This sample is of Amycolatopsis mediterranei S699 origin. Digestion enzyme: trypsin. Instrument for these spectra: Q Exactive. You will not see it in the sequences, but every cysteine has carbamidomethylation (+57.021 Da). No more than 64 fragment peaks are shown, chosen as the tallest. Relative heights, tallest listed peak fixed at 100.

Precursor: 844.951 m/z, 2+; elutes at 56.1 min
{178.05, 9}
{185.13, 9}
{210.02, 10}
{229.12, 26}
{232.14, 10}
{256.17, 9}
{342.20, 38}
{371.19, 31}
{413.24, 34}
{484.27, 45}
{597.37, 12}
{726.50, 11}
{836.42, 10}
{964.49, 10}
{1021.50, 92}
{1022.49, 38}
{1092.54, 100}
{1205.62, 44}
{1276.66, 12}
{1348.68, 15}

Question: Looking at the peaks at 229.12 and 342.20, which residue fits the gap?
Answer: Gap of 113.08 observed, consistent with residue mass 113.08 for leucine or isoleucine (L/I).

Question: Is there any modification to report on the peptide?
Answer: Modifications to report: none.

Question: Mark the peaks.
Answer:
  185.13 internal IA
  229.12 b2
  232.14 y2
  256.17 internal IAA
  342.20 b3
  371.19 internal ELQ
  413.24 b4
  484.27 b5
  836.42 y7
  964.49 y8
  1021.50 y9
  1092.54 y10
  1205.62 y11
  1276.66 y12

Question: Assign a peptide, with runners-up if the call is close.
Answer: DLIAAIAGQYAELQGR
Conf.: confident, 99%
Not ruled out: none

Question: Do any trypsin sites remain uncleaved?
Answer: No, none.

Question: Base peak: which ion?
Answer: m/z 1092.54 is due to y10, that is, the last 10 residues (AGQYAELQGR), charge 1+.

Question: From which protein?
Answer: ATPase (RAM_06020, A0A9R0NS93), residues 89 to 104.

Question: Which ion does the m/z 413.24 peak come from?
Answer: Peak m/z 413.24 -> b4: the first 4 residues (DLIA), charge 1+.